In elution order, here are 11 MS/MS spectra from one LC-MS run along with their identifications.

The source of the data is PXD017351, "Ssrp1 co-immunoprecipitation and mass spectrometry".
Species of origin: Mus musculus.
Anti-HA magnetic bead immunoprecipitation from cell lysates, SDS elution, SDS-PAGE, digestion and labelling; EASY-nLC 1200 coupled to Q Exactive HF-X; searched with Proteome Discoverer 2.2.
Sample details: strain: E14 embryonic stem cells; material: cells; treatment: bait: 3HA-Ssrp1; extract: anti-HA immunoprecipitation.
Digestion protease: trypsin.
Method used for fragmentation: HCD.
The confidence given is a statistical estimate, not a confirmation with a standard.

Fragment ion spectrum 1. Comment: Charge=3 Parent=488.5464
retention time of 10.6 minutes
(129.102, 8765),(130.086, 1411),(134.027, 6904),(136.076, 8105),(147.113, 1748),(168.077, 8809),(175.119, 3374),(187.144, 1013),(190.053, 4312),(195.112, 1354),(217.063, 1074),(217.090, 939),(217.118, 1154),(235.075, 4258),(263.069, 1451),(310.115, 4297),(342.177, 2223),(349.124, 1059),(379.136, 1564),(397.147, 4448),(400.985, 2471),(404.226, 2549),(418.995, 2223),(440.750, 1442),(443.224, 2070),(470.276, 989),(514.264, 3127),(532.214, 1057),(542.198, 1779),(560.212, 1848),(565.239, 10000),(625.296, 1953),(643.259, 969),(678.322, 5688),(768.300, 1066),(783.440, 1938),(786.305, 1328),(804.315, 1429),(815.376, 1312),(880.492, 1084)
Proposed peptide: C[+58.0055]TKEEHLC[+58.0055]TQR 0.90
Interpreted peaks:
134.027  a1
175.119  y1
235.075  a2
263.069  b2
404.226  y3
565.239  y4
678.322  y5
768.300  b6-18
786.305  b6
815.376  y6

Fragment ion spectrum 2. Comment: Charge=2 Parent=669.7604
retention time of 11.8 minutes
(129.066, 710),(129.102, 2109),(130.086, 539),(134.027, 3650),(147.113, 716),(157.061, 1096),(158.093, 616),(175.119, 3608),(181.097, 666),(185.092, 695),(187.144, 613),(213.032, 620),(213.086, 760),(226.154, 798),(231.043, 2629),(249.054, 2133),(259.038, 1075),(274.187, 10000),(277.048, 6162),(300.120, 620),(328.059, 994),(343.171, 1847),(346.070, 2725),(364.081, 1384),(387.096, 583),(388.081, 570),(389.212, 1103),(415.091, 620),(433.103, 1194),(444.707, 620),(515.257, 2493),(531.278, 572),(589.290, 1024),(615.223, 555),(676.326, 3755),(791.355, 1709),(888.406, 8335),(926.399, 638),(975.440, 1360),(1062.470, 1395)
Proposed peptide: C[+58.0055]DSSPDSAEDVR 0.90
From protein: Alpha-2-HS-glycoprotein (AHSG, P12763); Residues: 132-143; Taxon: Bos taurus
Interpreted peaks:
134.027  a1
158.093  y1-17
175.119  y1
185.092  int(SP)
213.086  int(PD)
249.054  a2
259.038  b2-18
274.187  y2
277.048  b2
300.120  int(SPD)
346.070  b3-18
364.081  b3
389.212  y3
433.103  b4-18
444.707  y8^2+
589.290  y5
615.223  int(PDSAED)
676.326  y6
791.355  y7
888.406  y8
975.440  y9
1062.470  y10

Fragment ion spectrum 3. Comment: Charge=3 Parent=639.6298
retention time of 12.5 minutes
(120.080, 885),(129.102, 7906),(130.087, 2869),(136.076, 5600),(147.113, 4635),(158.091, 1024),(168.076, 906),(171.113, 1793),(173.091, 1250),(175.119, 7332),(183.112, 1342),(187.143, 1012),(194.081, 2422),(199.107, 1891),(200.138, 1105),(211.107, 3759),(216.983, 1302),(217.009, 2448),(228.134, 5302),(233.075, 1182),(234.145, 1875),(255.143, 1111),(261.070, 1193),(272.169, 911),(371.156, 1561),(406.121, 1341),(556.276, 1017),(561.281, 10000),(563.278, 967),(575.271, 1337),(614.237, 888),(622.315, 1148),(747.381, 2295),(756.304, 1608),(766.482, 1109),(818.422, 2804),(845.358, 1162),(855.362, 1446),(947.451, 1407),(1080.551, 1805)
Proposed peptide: VQPTGDENEEASVPC[+58.0055]KR 0.90
From protein: Ribosomal oxygenase 2 (Riox2, Q8CD15); Residues: 5-21; Taxon: Mus musculus
Interpreted peaks:
158.091  y1-17
175.119  y1
200.138  a2
211.107  b2-17
228.134  b2
371.156  int(PTGD)
561.281  y4
614.237  int(PTGDEN)
747.381  y6
818.422  y7
947.451  y8

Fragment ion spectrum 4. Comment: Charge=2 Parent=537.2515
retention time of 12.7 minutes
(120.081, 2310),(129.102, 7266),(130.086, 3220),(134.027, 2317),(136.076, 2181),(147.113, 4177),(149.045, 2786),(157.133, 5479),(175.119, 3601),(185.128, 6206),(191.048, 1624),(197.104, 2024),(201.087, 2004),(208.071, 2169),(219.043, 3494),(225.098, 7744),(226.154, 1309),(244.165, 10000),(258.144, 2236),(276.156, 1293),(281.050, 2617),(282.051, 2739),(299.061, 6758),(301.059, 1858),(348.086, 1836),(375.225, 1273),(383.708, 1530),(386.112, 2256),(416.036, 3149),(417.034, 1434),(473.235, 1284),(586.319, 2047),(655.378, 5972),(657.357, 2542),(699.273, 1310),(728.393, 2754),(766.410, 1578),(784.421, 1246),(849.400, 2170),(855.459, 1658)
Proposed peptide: SHC[+58.0055]IAEVEK 0.90
From protein: Albumin (ALB, P02769); Residues: 310-318; Taxon: Bos taurus
Interpreted peaks:
129.102  y1-18
130.086  y1-17
147.113  y1
197.104  a2
225.098  b2
258.144  y2-18
276.156  y2
375.225  y3
386.112  b3
699.273  b6
849.400  y7

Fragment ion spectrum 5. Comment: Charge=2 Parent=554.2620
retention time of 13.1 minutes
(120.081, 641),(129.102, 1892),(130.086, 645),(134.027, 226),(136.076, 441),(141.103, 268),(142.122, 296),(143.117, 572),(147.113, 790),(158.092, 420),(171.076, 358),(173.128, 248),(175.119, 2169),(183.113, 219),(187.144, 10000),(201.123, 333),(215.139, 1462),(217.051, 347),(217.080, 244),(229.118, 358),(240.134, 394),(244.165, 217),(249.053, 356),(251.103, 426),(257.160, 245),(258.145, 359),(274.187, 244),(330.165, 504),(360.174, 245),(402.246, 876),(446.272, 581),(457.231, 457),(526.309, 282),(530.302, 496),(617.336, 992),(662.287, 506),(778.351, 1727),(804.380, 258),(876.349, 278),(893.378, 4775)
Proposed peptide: TLDC[+58.0055]SQGAVR 0.90
From protein: WD repeat domain-containing protein 83 (Wdr83, Q9DAJ4); Residues: 20-29; Taxon: Mus musculus
Interpreted peaks:
158.092  y1-17
175.119  y1
187.144  a2
201.123  int(LD-28)
215.139  b2
229.118  int(LD)
249.053  int(C[+58.0055]S)
257.160  y2-17
274.187  y2
330.165  b3
402.246  y4
530.302  y5
617.336  y6
778.351  y7
876.349  y8-17
893.378  y8

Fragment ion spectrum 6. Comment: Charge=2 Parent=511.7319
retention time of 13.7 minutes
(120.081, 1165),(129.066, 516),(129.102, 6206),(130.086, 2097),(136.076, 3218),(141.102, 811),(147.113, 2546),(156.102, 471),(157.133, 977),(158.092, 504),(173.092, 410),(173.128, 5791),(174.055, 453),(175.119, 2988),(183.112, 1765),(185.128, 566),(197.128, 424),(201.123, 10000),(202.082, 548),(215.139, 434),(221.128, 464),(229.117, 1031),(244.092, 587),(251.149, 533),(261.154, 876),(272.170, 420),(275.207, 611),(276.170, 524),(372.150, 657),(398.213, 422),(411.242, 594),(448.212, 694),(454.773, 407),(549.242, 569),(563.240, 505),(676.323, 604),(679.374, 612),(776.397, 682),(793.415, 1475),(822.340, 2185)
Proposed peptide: SIGTDNVC[+58.0055]R 0.90
From protein: Importin-11 (Ipo11, Q8K2V6); Residues: 255-263; Taxon: Mus musculus
Interpreted peaks:
158.092  y1-17
173.128  a2
175.119  y1
183.112  b2-18
201.123  b2
549.242  y4
822.340  y7

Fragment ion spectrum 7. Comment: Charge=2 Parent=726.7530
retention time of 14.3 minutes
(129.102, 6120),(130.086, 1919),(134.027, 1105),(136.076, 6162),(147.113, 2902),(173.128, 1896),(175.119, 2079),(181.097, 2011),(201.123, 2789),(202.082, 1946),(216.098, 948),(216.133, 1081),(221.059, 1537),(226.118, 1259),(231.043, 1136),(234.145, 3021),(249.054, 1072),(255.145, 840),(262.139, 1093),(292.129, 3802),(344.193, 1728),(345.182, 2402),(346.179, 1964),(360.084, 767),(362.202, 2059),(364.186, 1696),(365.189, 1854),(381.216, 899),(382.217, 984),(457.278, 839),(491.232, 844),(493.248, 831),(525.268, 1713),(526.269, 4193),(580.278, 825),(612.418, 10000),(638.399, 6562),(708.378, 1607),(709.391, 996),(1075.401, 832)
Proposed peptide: C[+58.0055]SEC[+58.0055]DKC[+58.0055]FTDK 0.90
Interpreted peaks:
129.102  y1-18
130.086  y1-17
134.027  a1
147.113  y1
221.059  a2
231.043  b2-18
249.054  b2
262.139  y2
345.182  y3-18
360.084  b3-18
1075.401  y8

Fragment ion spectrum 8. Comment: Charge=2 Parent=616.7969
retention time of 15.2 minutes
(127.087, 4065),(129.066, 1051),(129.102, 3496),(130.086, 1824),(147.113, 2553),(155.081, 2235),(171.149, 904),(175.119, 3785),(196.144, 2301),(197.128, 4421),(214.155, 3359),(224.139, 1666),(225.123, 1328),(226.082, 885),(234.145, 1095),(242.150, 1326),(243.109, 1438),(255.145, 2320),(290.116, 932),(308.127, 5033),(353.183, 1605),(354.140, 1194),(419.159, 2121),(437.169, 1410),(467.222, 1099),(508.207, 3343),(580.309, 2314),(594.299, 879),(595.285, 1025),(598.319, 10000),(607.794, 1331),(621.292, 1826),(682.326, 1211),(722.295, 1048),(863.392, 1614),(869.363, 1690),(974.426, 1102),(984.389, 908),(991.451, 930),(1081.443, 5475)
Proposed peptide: QLQNQLAEC[+58.0055]K 0.90
From protein: Ankycorbin (Rai14, Q9EP71); Residues: 926-935; Taxon: Mus musculus
Interpreted peaks:
129.102  y1-18
130.086  y1-17
147.113  y1
214.155  a2
224.139  b2-18
225.123  b2-17
242.150  b2
243.109  int(QN)
290.116  y2-18
308.127  y2
353.183  b3-17
419.159  y3-18
437.169  y3
467.222  b4-17
508.207  y4
594.299  b5-18
595.285  b5-17
607.794  parent-18^2+
621.292  y5
863.392  y7
974.426  y8-17
991.451  y8

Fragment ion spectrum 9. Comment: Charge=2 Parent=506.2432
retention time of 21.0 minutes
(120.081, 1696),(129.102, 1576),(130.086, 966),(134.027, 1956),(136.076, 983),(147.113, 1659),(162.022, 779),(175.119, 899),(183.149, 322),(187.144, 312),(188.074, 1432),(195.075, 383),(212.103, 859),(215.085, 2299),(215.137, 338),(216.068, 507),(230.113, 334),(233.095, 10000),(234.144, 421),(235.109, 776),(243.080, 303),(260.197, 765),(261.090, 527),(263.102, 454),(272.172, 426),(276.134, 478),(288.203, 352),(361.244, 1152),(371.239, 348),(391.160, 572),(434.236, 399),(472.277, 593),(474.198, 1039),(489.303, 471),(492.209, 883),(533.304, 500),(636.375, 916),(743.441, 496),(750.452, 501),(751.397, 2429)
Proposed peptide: C[+58.0055]VDFQTLK 0.90
From protein: DNA replication licensing factor MCM5 (Mcm5, P49718); Residues: 221-228; Taxon: Mus musculus
Interpreted peaks:
120.081  imm. F
129.102  y1-18
130.086  y1-17
134.027  a1
147.113  y1
187.144  int(TL-28)
212.103  int(QT-18)
215.137  int(TL)
230.113  int(QT)
233.095  a2
235.109  int(DF-28)
243.080  b2-18
260.197  y2
261.090  b2
263.102  int(DF)
276.134  int(FQ)
361.244  y3
391.160  int(DFQ)
472.277  y4-17
489.303  y4
492.209  int(DFQT)
636.375  y5
751.397  y6

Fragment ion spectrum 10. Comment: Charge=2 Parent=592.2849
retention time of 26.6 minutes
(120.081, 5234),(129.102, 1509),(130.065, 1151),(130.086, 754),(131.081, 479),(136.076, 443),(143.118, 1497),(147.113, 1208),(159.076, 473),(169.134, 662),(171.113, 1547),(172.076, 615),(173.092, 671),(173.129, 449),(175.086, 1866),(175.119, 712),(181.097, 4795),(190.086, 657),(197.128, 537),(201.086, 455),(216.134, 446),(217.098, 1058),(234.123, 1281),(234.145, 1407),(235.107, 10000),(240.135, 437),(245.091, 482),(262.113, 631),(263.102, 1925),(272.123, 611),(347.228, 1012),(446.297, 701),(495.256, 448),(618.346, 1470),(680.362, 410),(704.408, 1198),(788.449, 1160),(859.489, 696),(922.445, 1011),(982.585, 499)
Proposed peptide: NFGC[+58.0055]PFTLAR 0.90
From protein: F-box only protein 30 (Fbxo30, Q8BJL1); Residues: 65-74; Taxon: Mus musculus
Interpreted peaks:
120.081  imm. F
175.119  y1
234.123  a2
245.091  b2-17
704.408  y6
922.445  y8

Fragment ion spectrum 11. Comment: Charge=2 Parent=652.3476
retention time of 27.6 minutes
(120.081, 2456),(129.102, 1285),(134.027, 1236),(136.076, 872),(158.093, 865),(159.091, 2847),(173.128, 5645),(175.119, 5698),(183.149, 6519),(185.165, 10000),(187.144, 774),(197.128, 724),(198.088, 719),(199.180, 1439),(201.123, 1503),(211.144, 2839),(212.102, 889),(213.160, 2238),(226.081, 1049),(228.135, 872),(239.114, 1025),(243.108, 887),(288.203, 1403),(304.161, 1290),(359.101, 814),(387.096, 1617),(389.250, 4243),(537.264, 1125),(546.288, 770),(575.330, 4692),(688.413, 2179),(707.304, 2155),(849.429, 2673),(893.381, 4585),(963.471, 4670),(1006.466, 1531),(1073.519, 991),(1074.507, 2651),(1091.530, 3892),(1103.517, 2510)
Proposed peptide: LVQNC[+58.0055]LWTLR 0.90
Interpreted peaks:
158.093  y1-17
159.091  imm. W
175.119  y1
185.165  a2
213.160  b2
228.135  int(VQ)
243.108  int(QN)
288.203  y2
389.250  y3
537.264  y8-18^2+
575.330  y4
688.413  y5
849.429  y6
963.471  y7
1073.519  y8-18
1074.507  y8-17
1091.530  y8